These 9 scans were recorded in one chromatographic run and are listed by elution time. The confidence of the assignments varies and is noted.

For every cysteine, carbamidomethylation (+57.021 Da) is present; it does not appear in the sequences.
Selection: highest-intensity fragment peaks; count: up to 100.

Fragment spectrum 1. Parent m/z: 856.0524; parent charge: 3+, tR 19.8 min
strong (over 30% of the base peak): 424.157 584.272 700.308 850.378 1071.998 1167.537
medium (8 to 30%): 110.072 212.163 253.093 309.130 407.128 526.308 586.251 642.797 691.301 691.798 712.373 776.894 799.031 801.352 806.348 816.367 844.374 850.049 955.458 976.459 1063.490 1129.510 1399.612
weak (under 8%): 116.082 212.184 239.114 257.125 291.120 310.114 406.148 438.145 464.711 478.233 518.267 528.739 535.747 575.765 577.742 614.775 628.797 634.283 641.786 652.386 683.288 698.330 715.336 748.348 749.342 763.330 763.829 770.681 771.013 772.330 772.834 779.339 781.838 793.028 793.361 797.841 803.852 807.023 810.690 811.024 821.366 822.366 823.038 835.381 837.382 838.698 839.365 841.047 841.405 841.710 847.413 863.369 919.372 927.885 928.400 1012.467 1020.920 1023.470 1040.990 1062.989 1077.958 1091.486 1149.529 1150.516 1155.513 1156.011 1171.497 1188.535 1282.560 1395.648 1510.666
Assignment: NGHDPGRGHQDLDPDNEGELRHT [very high]
Molecular formula: C103H156N38O40
Precursor mass error: +0.5 ppm
Precursor neutral mass: 2565.135 Da
Matched peaks: 110.07 imm H | 239.11 y2-H2O | 253.09 internal-HD | 257.13 y2 | 291.12 b3-H2O | 309.13 b3 | 310.11 internal-GHD | 406.15 b4-H2O | 407.13 b4-NH3 | 424.16 b4 | 464.71 b9^2+ | 478.23 y8^2+ | 526.31 y4 | 528.74 b10^2+ | 535.75 y9^2+ | 575.77 y10-NH3^2+ | 577.74 b11-NH3^2+ | 584.27 y10^2+ | 586.25 b11^2+ | 634.28 b12-NH3^2+ | 641.79 y11^2+ | 642.80 b12^2+ | 691.30 b13-H2O^2+ | 691.80 b13-NH3^2+ | 698.33 y12^2+ | 700.31 b13^2+ | 712.37 y6 | 797.84 b15-NH3^2+ | 799.03 y21^3+ | 806.35 b15^2+ | 850.05 p-H2O^3+ | 850.38 p-NH3^3+ | 863.37 b16^2+ | 919.37 b17-NH3^2+ | 927.89 b17^2+ | 955.46 y8 | 1020.92 b19^2+ | 1023.47 y18^2+ | 1062.99 y19-H2O^2+ | 1063.49 y19-NH3^2+ | 1072.00 y19^2+ | 1129.51 y20^2+ | 1149.53 y10-H2O | 1150.52 y10-NH3 | 1155.51 b21^2+ | 1156.01 b21^2+ M+1 | 1167.54 y10 | 1171.50 b11 | 1282.56 y11 | 1395.65 y12 | 1399.61 b13 | 1510.67 y13

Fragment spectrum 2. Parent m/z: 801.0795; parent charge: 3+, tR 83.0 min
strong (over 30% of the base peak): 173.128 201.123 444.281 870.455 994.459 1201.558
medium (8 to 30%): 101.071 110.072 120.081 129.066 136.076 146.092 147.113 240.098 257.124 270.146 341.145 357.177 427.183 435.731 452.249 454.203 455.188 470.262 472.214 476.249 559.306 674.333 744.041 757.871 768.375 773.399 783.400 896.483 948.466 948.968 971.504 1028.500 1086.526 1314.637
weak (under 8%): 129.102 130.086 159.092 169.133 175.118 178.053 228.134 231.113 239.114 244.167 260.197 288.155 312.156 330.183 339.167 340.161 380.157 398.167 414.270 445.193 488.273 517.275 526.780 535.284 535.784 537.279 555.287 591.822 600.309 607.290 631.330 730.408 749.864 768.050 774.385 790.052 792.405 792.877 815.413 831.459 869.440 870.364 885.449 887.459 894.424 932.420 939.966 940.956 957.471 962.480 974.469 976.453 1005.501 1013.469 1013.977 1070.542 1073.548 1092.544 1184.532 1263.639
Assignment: (carb)-VNSKSLSSLKIDDTPVDDPSLK [high]
Molecular formula: C102H173N27O39
Precursor mass error: -9.0 ppm
Precursor neutral mass: 2400.217 Da
Matched peaks: 129.10 y1-H2O | 130.09 y1-NH3 | 147.11 y1 | 173.13 internal-SL-CO | 201.12 internal-SL | 239.11 b2-H2O | 240.10 b2-NH3 | 257.12 b2 | 260.20 y2 | 270.15 internal-SLS-H2O | 288.16 internal-SLS | 312.16 internal-PVD | 427.18 internal-PVDD | 435.73 y8^2+ | 444.28 y4 | 445.19 internal-IDDT | 559.31 y5 | 674.33 y6 | 773.40 y7 | 870.46 y8 | 971.50 y9 | 1086.53 y10 | 1184.53 y11-NH3 | 1201.56 y11 | 1314.64 y12

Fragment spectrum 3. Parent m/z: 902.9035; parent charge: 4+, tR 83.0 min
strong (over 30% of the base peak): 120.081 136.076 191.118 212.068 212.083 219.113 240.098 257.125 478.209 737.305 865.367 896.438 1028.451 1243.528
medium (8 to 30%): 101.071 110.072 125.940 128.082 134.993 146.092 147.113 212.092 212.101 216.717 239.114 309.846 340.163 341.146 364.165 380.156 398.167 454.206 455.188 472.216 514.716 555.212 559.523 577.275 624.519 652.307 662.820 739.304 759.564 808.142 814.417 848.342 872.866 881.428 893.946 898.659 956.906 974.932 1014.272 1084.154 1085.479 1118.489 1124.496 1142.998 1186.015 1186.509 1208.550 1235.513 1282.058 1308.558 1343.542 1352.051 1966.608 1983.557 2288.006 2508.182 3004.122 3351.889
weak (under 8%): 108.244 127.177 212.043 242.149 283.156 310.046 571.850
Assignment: KCGKAFSKSEDSNNPTLHFGNNFYQCVNCGK [high]
Molecular formula: C153H230N46O50S3
Precursor mass error: -5.0 ppm
Precursor neutral mass: 3607.585 Da
Matched peaks: 101.07 imm Q | 110.07 imm H | 120.08 imm F | 136.08 imm Y | 147.11 y1 | 364.17 y3 | 478.21 y4 | 514.72 y8^2+ | 577.28 y5 | 737.31 y6 | 848.34 y7-NH3 | 865.37 y7 | 872.87 y14^2+ | 898.66 p-NH3^4+ | 1028.45 y17^2+ | 1085.48 y18^2+ | 1186.02 y20^2+ | 1186.51 y20^2+ M+1 | 1208.55 b22-H2O^2+ | 1243.53 y21^2+

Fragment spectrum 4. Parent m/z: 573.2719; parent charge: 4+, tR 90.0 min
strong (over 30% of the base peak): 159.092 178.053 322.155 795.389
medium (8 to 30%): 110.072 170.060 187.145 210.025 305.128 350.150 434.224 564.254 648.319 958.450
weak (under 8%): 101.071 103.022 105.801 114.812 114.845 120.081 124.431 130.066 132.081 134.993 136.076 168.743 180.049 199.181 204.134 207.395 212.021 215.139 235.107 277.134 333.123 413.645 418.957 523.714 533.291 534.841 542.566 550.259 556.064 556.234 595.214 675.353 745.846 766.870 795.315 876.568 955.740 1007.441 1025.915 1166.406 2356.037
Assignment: TGPCRAM(ox)ISRWYFDVTEGK [high]
Molecular formula: C100H152N28O30S2
Precursor mass error: -3.7 ppm
Precursor neutral mass: 2289.058 Da
Matched peaks: 120.08 imm F | 136.08 imm Y | 159.09 imm W | 204.13 y2 | 322.16 b6^2+ | 350.15 internal-WY | 434.22 y4 | 533.29 y5 | 564.25 y9-NH3^2+ | 648.32 y6 | 795.39 y7 | 958.45 y8

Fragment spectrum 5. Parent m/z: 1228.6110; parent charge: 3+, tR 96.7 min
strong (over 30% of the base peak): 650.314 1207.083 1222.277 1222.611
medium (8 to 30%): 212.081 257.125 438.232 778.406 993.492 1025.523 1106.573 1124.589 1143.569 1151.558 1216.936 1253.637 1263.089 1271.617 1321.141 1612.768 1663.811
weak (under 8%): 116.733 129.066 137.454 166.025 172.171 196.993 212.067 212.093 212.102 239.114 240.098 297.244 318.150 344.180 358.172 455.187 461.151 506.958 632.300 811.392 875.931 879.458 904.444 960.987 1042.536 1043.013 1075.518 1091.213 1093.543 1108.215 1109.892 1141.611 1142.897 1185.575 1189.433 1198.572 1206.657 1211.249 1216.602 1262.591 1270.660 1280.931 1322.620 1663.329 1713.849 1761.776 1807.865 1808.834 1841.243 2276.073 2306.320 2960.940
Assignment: (carb)-TEAKITEVKVEPMTYLGSSQNEVLNTKPDYQK [high]
Molecular formula: C160H259N41O56S
Precursor mass error: -7.8 ppm
Precursor neutral mass: 3682.811 Da
Matched peaks: 344.18 internal-ITE | 438.23 y3 | 632.30 y5-H2O | 650.31 y5 | 778.41 y6 | 875.93 y15^2+ | 879.46 y7 | 904.44 y16^2+ | 960.99 y17^2+ | 993.49 y8 | 1042.54 y18^2+ | 1106.57 y9 | 1198.57 y21-NH3^2+ | 1207.08 y21^2+ | 1222.61 p-H2O^3+ | 1262.59 y22-H2O^2+ | 1263.09 y22-NH3^2+ | 1271.62 y22^2+ | 1321.14 y23^2+ | 1663.81 y14 | 1807.87 y16

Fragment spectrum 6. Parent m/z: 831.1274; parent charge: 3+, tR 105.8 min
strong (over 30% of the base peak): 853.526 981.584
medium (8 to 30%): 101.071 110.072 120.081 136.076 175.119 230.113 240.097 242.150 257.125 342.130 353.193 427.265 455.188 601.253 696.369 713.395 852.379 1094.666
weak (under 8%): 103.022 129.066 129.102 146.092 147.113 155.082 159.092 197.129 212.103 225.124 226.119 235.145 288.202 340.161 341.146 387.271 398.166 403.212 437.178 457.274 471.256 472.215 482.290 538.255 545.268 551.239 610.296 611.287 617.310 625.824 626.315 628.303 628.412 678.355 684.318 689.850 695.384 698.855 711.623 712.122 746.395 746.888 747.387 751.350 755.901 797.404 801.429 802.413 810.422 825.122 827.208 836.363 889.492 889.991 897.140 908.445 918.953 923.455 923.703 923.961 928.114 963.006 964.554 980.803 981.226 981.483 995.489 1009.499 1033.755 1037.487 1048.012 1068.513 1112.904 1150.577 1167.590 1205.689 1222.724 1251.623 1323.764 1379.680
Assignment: (carb)-TAEKLKPEDITQIQPQQLVLR [high]
Molecular formula: C109H187N31O35
Precursor mass error: -8.1 ppm
Precursor neutral mass: 2490.360 Da
Matched peaks: 101.07 imm Q | 175.12 y1 | 288.20 y2 | 342.13 internal-PED | 387.27 y3 | 427.27 y7^2+ | 471.26 internal-TQIQ | 628.41 y5 | 684.32 internal-PEDITQ | 755.90 b13^2+ | 825.12 p-H2O^3+ | 853.53 y7 | 889.49 y15^2+ | 964.55 y8-NH3 | 981.58 y8 | 1094.67 y9 | 1205.69 y10-NH3 | 1222.72 y10 | 1323.76 y11

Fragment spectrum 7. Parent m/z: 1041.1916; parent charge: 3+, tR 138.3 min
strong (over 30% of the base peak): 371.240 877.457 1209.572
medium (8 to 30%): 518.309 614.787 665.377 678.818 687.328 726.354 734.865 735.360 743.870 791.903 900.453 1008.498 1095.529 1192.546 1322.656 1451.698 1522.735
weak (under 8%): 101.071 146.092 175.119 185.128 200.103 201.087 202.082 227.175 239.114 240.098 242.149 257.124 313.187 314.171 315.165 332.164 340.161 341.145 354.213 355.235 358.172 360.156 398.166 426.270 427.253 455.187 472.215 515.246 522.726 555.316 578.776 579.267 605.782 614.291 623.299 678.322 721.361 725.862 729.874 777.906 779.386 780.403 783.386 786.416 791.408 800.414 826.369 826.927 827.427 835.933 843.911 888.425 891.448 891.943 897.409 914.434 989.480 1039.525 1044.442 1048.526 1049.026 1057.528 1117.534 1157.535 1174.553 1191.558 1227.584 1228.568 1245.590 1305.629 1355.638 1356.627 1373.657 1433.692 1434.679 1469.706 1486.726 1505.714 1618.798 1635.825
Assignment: MN(deam)IKENKAMLAQLLAELNSMPDFFPVR [moderate] / MNIKEN(deam)KAMLAQLLAELNSMPDFFPVR [very low]
The fragments leave the site open.
Precursor neutral mass: 3120.553 Da
Matched peaks, assuming the first: 101.07 imm Q | 175.12 y1 | 185.13 internal-LA | 200.10 internal-AQ | 201.09 internal-AE | 202.08 internal-NS | 227.18 internal-LL | 242.15 internal-QL | 313.19 internal-LAQ | 314.17 internal-LAE | 315.17 internal-LNS | 332.16 a3 | 354.21 y3-NH3 | 355.24 internal-QLL | 360.16 b3 | 371.24 y3 | 426.27 internal-LAQL | 427.25 internal-LLAE | 518.31 y4 | 665.38 y5 | 726.35 y12^2+ | 780.40 y6 | 877.46 y7 | 1008.50 y8 | 1095.53 y9 | 1191.56 y10-H2O | 1192.55 y10-NH3 | 1209.57 y10 | 1305.63 y11-NH3 | 1322.66 y11 | 1433.69 y12-H2O | 1434.68 y12-NH3 | 1451.70 y12 | 1505.71 y13-NH3 | 1522.74 y13 | 1618.80 y14-NH3 | 1635.83 y14

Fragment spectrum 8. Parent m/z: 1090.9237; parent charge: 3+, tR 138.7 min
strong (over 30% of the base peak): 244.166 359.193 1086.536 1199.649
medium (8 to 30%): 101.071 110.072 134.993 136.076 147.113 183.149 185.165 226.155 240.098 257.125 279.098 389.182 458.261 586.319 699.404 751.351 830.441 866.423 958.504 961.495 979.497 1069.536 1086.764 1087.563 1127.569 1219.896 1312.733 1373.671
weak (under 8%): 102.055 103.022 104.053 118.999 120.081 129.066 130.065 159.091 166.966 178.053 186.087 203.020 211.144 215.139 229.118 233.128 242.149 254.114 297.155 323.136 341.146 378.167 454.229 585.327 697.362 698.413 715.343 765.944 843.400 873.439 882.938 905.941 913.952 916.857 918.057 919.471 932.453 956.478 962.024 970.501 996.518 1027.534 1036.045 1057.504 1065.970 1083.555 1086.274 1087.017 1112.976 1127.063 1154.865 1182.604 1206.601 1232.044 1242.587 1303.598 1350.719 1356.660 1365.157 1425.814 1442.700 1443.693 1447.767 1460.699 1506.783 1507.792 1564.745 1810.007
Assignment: MRGKYDVPKWLSPSSILLLQQMLQVDPK [high]
Molecular formula: C149H244N38O40S2
Precursor mass error: -5.4 ppm
Precursor neutral mass: 3269.749 Da
Matched peaks: 101.07 imm Q | 104.05 imm M | 136.08 imm Y | 147.11 y1 | 159.09 imm W | 226.16 y2-H2O | 244.17 y2 | 359.19 y3 | 378.17 internal-YDV | 458.26 y4 | 586.32 y5 | 699.40 y6 | 751.35 b6 | 830.44 y7 | 958.50 y8 | 1069.54 y9-NH3 | 1199.65 y10 | 1312.73 y11 | 1425.81 y12 | 1810.01 y16

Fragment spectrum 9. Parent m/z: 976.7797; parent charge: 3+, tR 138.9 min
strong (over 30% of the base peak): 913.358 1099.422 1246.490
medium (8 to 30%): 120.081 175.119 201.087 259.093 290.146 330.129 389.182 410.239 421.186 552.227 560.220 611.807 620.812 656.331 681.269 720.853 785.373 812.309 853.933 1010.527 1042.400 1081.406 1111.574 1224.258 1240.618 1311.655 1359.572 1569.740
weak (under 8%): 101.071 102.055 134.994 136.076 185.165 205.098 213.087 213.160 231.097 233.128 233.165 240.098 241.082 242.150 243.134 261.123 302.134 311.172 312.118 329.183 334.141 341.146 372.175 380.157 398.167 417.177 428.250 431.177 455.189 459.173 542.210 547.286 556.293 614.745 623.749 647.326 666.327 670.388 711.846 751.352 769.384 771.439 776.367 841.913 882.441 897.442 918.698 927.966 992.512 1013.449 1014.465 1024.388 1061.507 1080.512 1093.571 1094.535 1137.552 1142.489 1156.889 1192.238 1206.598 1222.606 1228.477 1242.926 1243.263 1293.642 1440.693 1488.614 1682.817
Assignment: (ac)-QGARIQSVKTEAEELFGETMEMMDR [high]
Molecular formula: C121H198N34O44S3
Precursor mass error: -9.9 ppm
Precursor neutral mass: 2927.317 Da
Matched peaks: 101.07 imm Q | 102.06 imm E | 120.08 imm F | 175.12 y1 | 201.09 internal-EA | 205.10 internal-FG | 213.09 internal-TE-H2O | 231.10 internal-TE | 241.08 internal-EE-H2O | 242.15 internal-IQ | 243.13 internal-EL | 259.09 internal-EE | 290.15 y2 | 302.13 internal-TEA | 311.17 internal-IQS-H2O | 312.12 internal-EAE-H2O | 329.18 internal-IQS | 330.13 internal-EAE | 334.14 internal-FGE | 372.18 internal-EEL | 421.19 y3 | 428.25 internal-IQSV | 431.18 internal-TEAE | 459.17 internal-EAEE | 552.23 y4 | 614.75 y10-H2O^2+ | 623.75 y10^2+ | 681.27 y5 | 812.31 y6 | 913.36 y7 | 1024.39 y8-H2O | 1042.40 y8 | 1081.41 y9-H2O | 1099.42 y9 | 1228.48 y10-H2O | 1246.49 y10 | 1359.57 y11 | 1488.61 y12

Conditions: organism=Homo sapiens. Recorded for this sample: strain: U2OS; material: cells; method: Q Exactive HF. Fragmentation: HCD.